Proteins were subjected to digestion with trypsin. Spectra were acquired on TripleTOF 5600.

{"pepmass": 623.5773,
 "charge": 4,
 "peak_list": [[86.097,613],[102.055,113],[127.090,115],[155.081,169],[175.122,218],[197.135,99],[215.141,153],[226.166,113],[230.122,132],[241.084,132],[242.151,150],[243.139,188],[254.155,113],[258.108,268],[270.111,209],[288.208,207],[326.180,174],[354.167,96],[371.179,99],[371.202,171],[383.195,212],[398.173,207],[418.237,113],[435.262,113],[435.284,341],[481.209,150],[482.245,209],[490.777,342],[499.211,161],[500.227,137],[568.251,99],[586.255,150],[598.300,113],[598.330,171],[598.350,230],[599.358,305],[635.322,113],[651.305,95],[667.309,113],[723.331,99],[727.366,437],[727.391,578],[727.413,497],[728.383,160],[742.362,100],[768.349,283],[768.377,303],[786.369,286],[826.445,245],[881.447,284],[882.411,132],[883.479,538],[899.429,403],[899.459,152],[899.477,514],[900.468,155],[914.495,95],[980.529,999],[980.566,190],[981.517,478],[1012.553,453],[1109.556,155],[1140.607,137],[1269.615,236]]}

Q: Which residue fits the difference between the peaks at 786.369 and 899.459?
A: The gap equals 113.090 and corresponds to leucine or isoleucine (L/I), which has a residue mass of 113.084.

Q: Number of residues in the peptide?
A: 22 residues in total.

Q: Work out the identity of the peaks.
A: 175.122 (y1+ +R) | 288.208 (y2+ +I) | 435.284 (y3+ +F) | 598.330 (y4+ +Y) | 727.366 (y5+ +E) | 826.445 (y6+ +V) | 883.479 (y7+ +G) | 980.529 (y8+ +P) | 490.777 (y8++) | 1109.556 (y9+ +E) | 254.155 (b3+ +VPG) | 598.300 (b6+ +DQT) | 786.369 (b8+ +ST) | 899.459 (b9+ +I) | 1012.553 (b10+ +I) | 1140.607 (b11+ +Q) | 1269.615 (b12+ +E) | 418.237 (y3-NH3+) | 482.245 (y8-NH3++) | 667.309 (b7-H2O+) | 768.349 (b8-H2O+) | 881.447 (b9-H2O+) | 882.411 (b9-NH3+) | 270.111 (int PGD) | 383.195 (int EPGV) | 398.173 (int PGDQ) | 586.255 (int PGDQTS) | 86.097 (imm. L/I) | 102.055 (imm. E) | 900.468 (b9+ iso1)

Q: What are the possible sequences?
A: {"VPGDQTSTIIQELEPGVEYFIR": "99%"}

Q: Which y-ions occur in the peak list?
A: y1, y2, y3, y4, y5, y6, y7, y8 and y9.